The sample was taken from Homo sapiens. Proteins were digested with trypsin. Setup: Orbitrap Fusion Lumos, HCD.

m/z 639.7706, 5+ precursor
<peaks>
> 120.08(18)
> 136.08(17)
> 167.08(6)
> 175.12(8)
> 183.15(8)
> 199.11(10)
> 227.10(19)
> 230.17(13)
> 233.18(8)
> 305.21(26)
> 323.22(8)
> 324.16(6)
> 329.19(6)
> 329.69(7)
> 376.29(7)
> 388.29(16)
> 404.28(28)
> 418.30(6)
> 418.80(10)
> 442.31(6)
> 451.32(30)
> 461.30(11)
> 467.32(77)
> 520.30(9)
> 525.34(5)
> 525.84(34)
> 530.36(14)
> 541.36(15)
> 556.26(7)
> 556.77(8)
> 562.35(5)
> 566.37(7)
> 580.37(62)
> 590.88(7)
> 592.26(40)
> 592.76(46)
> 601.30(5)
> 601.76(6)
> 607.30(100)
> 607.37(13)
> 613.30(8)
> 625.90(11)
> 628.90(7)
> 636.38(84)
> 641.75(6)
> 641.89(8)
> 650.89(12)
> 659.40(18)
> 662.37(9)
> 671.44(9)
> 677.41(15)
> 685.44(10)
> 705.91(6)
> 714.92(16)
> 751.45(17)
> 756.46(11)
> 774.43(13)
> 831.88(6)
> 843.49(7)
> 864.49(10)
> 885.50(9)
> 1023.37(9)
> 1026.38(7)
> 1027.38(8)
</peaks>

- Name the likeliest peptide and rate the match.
  (tmtpro)-VPK(tmtpro)PEPIPEPK(tmtpro)EPS(ph)PEK(tmtpro)
Reliability: very high, 99%

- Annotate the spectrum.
  - 305.21: cleaved tag
- 324.16: internal PEP
- 376.29: a1
- 404.28: b1
- 451.32: y1
- 467.32: b3(2+)
- 562.35: y2-H2O
- 628.90: b6(2+)
- 659.40: y3-H2O
- 677.41: y3
- 685.44: b7(2+)
- 751.45: y8-H3PO4(2+)
- 756.46: internal PK(tmtpro)PE
- 843.49: y5-H3PO4
- 864.49: y10-H3PO4(2+)
- 885.50: internal PEPK(tmtpro)E

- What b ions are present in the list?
  b1, b3, b6 and b7.

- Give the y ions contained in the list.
  y1 and y3.

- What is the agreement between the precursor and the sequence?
  The theoretical value, m/z 639.7702, yields a relative error of +0.6 ppm.